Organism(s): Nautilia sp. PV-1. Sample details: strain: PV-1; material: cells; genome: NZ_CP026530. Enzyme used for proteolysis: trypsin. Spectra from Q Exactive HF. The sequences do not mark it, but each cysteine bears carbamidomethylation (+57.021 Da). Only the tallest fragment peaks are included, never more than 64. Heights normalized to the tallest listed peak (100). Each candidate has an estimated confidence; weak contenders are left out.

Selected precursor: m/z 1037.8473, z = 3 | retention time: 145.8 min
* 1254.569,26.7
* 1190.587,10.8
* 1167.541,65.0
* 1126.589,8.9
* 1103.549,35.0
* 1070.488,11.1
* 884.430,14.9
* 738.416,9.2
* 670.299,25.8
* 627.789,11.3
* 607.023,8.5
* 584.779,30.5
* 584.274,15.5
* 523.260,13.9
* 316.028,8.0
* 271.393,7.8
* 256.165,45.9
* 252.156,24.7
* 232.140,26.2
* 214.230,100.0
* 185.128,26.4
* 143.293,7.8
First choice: ALAVGASSVMIGSLLAGTEESPGETIM[+15.9949]YQGR
Certainty: highly likely
Modifications: oxidation on M27; Molecular formula: C132H219N35O47S2; Calculated monoisotopic mass: 3110.5264 Da; Matched intensity: 63%; Bond coverage: 9 of 30; Neutral mass: 3110.520 Da
Annotated peaks:
ion	m/z
b2	185.128
y2	232.140
b3	256.165
y4	523.260
y10^2	584.274
y11^2	627.789
y5	670.299
b9-H2O	738.416
y7	884.430
y9	1070.488
y10-CH4SO	1103.549
b13-H2O	1126.589
y10	1167.541
y11	1254.569